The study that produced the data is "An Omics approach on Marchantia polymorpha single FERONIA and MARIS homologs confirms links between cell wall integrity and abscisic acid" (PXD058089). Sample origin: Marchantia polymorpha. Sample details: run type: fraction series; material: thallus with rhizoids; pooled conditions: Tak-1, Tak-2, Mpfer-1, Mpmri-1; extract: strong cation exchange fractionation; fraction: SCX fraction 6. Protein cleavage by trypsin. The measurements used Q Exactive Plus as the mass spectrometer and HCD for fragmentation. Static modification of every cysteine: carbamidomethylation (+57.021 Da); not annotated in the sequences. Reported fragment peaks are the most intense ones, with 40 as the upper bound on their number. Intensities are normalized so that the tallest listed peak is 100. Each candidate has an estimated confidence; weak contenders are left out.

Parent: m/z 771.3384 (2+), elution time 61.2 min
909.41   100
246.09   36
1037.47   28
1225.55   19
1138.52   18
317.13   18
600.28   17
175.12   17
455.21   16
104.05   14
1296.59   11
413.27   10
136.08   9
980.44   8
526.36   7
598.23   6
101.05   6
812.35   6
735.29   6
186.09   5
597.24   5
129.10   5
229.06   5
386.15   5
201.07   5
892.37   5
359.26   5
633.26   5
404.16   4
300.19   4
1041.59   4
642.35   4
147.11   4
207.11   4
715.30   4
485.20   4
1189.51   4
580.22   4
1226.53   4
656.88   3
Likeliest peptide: MNASTGAPPDYFDR
Confidence: 99%
PTMs: none
Calculated monoisotopic mass: 1540.6616 Da
Error: +0.4 ppm
Explained intensity: 80%
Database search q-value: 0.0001
Protein: 4-alpha-glucanotransferase (AXG93_1175s1080, A0A176VMC8)
Residues: 517-530
Species: Marchantia polymorpha
Residues whose order the peaks leave open: M1-N2, Y11-D13
Peaks accounted for:
909.41   100 = y7
246.09   36 = b2
1037.47   28 = y9
1225.55   19 = y11
1138.52   18 = y10
317.13   18 = b3
600.28   17 = y4
175.12   17 = y1
455.21   16 = y7²⁺
104.05   14 = immonium M
1296.59   11 = y12
413.27   10 = unassigned
136.08   9 = immonium Y
980.44   8 = y8
526.36   7 = unassigned
598.23   6 = unassigned
101.05   6 = unassigned
812.35   6 = y6
735.29   6 = int PPDYFD
186.09   5 = int NA
597.24   5 = unassigned
129.10   5 = unassigned
229.06   5 = b2-NH3
386.15   5 = b4-H2O
201.07   5 = unassigned
892.37   5 = y7-NH3
359.26   5 = unassigned
633.26   5 = b7
404.16   4 = b4
300.19   4 = unassigned
1041.59   4 = unassigned
642.35   4 = unassigned
147.11   4 = unassigned
207.11   4 = unassigned
715.30   4 = y5
485.20   4 = unassigned
1189.51   4 = unassigned
580.22   4 = unassigned
1226.53   4 = unassigned
656.88   3 = unassigned